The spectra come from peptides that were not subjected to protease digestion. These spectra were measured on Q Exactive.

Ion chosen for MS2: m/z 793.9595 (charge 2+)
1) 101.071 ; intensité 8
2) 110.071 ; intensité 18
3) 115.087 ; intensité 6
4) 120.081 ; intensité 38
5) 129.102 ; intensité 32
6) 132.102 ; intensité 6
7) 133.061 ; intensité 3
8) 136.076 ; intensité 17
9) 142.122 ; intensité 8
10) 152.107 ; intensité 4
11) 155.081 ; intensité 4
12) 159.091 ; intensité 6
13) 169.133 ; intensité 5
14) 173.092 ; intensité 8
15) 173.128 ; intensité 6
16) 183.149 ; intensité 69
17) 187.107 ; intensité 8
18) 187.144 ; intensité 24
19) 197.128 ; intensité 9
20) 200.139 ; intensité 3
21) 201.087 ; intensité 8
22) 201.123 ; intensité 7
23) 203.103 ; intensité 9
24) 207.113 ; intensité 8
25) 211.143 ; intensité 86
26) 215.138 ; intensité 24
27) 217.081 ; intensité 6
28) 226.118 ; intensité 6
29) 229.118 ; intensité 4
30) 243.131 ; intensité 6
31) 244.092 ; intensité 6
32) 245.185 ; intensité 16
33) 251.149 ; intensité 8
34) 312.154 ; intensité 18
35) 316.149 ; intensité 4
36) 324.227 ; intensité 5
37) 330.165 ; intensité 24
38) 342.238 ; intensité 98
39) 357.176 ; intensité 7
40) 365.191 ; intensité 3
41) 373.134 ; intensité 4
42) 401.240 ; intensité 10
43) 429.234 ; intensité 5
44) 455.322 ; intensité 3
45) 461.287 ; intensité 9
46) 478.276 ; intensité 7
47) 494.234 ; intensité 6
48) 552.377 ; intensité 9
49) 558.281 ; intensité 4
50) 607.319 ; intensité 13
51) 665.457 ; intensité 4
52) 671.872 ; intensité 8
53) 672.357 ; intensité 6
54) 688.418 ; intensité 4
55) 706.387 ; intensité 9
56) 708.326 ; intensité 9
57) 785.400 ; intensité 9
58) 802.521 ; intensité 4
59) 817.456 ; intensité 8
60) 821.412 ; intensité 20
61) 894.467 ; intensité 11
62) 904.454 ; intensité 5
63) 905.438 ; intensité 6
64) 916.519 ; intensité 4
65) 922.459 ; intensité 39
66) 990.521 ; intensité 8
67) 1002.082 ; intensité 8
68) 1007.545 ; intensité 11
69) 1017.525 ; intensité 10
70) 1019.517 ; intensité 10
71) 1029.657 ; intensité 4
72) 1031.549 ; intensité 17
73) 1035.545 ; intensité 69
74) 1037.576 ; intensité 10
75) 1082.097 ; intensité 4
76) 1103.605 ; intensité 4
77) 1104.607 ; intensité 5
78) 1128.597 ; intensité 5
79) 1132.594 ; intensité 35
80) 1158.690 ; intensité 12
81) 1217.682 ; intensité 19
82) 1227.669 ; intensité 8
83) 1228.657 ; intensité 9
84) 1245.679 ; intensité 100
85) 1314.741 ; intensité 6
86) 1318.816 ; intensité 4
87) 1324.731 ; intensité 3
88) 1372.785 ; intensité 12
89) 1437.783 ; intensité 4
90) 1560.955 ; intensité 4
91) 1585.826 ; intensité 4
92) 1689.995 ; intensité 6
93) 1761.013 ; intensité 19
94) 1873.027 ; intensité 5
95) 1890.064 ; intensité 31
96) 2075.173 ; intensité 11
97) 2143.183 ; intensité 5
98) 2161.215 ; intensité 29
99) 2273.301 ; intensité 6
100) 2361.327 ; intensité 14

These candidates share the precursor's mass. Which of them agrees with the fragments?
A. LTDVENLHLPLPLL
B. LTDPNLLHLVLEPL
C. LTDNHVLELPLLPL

Option A. Matched ions (b and y): 19 for A, 4 for B and 12 for C.

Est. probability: 0.99
Marked peaks: 1245.679 -> b11, 342.238 -> y3, 211.143 -> internal LP, 1035.545 -> b9, 183.149 -> internal LP-CO, 922.459 -> b8, 1132.594 -> b10, 187.144 -> a2, 330.165 -> b3, 215.138 -> b2, 1217.682 -> a11, 110.071 -> Imm-H, 312.154 -> b3-H2O, 245.185 -> y2, 1372.785 -> y12, 1158.690 -> y10, 1007.545 -> a9, 894.467 -> a8, 401.240 -> a4, 1017.525 -> b9-H2O, 785.400 -> b7, 197.128 -> b2-H2O, 552.377 -> y5, 461.287 -> internal LHLP, 1228.657 -> b11-NH3, 1227.669 -> b11-H2O, 671.872 -> b12^2+, 251.149 -> internal LH, 201.123 -> internal VE-CO, 478.276 -> internal NLHL, 357.176 -> internal ENL, 905.438 -> b8-NH3, 244.092 -> internal EN, 217.081 -> internal TD, 132.102 -> y1, 494.234 -> internal ENLH, 429.234 -> b4, 324.227 -> y3-H2O, 904.454 -> b8-H2O, 1104.607 -> a10, 558.281 -> b5, 229.118 -> internal VE, 665.457 -> y6, 802.521 -> y7, 316.149 -> internal TDV, 455.322 -> y4, 365.191 -> internal NLH, 1324.731 -> b12-H2O